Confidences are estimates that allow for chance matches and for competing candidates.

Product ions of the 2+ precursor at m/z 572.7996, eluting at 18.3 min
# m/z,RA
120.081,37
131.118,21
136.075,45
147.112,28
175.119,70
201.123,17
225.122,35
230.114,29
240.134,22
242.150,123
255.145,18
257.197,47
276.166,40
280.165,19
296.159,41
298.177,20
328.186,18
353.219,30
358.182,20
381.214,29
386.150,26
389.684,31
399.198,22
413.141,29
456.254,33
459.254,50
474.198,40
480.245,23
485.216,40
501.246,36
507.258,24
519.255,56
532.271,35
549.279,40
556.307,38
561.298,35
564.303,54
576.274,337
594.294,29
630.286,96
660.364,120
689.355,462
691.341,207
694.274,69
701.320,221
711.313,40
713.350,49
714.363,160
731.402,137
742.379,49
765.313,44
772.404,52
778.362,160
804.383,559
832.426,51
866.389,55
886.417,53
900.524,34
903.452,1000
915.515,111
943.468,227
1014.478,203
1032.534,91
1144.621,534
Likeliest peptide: LQVDIGGGETR
ID confidence: firm, 99%
Next best: none close
PTMs: none
Formula: C47H81N15O18
Calculated monoisotopic mass: 1143.5884 Da
Precursor error: -3.3 ppm
Bond coverage: 7 of 10
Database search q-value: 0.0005
Protein: tRNA-binding domain-containing protein (CHLRE_07g326950v5, A0A2K3DJL0)
Residues: 111-121
Organism: Chlamydomonas reinhardtii
Stretches of unproven order: L1-Q2, G7-E9
Assignments:
175.119,y1+
225.122,b2-NH3+
242.150,b2+
276.166,y2+
328.186,int VDI
501.246,y5-H2O+
507.258,y10-H2O++
519.255,y5+
576.274,y6+
689.355,y7+
804.383,y8+
886.417,y9-NH3+
903.452,y9+
1014.478,y10-NH3+

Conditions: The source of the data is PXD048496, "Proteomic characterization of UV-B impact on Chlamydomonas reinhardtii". Sampled organism(s): Chlamydomonas reinhardtii. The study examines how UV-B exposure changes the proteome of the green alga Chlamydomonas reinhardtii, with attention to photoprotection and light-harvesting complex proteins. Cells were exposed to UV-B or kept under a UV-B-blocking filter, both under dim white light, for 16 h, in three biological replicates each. Cells disrupted with glass beads; membrane-enriched pellet solubilized in SDS/Laemmli, stacked in NuPAGE gel, in-gel trypsin digestion; nanoLC-MS/MS on a C18 column with 120-min gradient, Q Exactive HF, label-free. Sample details: material: cells, membrane-enriched pellet; treatment: UV-B; time: 16 h; medium: High Salt Medium. The protein sample was treated with trypsin for digestion. Instrument for these spectra: Q Exactive HF.